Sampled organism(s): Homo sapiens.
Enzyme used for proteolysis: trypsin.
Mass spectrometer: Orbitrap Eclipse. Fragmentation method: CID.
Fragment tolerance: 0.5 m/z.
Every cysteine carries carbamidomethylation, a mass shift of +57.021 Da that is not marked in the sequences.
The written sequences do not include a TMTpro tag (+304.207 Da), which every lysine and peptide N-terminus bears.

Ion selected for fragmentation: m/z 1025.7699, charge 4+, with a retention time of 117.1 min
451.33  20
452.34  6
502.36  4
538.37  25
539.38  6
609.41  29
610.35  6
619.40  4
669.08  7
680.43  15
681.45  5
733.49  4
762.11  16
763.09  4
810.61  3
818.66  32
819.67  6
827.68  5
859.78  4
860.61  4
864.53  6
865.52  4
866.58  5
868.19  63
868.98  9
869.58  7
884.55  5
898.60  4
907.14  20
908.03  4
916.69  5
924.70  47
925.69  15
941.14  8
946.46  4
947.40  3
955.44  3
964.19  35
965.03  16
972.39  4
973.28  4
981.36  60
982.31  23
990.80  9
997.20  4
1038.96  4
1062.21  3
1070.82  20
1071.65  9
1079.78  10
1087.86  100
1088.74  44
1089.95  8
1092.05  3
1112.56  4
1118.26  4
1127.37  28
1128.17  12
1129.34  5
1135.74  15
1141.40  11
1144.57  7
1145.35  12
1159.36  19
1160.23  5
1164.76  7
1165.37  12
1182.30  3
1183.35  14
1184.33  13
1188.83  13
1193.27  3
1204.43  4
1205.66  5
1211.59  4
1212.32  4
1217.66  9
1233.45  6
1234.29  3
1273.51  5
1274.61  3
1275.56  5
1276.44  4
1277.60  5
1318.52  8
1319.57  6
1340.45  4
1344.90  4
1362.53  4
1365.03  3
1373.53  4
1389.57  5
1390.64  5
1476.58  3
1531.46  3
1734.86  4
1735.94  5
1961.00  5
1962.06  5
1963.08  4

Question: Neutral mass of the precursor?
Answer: 4099.050 Da, which is the difference m/z − 1.00728 multiplied by 4.

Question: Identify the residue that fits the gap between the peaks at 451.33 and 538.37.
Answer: Peak-to-peak difference 87.04; matches serine (S), residue mass 87.03.

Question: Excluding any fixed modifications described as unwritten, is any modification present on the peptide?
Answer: Yes, it is modified: oxidation on M8.

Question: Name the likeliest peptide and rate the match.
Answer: FALNNPEM[Oxidation]VEGLVLINVNPCAEGWMDWAASK
Probability correct: 99%

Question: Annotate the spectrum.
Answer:
m/z 451.33: y1
m/z 538.37: y2
m/z 609.41: y3
m/z 680.43: y4
m/z 866.58: y5
m/z 1112.56: y7
m/z 907.14: y13^2
m/z 964.19: y14^2
m/z 1070.82: y16^2
m/z 1127.37: y17^2
m/z 1183.35: y18^2
m/z 1318.52: y21^2
m/z 864.53: b5
m/z 762.11: b11^2
m/z 818.66: b12^2
m/z 1734.86: b13
m/z 868.19: b13^2
m/z 924.70: b14^2
m/z 1961.00: b15
m/z 1087.86: b17^2
m/z 1193.27: b19^2
m/z 1135.74: b18-H2O^2
m/z 981.36: b15^2 or y6
m/z 539.38: y2 iso1
m/z 610.35: y3 iso1
m/z 681.45: y4 iso1
m/z 1735.94: b13 iso1
m/z 1962.06: b15 iso1

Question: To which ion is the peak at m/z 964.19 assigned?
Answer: m/z 964.19, ion y14^2, the last 14 residues (NPCAEGWMDWAASK), charge 2+.

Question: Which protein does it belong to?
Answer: Protein NDRG1 (NDRG1, Q92597), residues 149 to 179.

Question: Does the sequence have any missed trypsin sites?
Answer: No site was missed.

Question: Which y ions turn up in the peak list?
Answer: y1, y2, y3, y4, y5, y7, y13, y14, y16, y17, y18 and y21.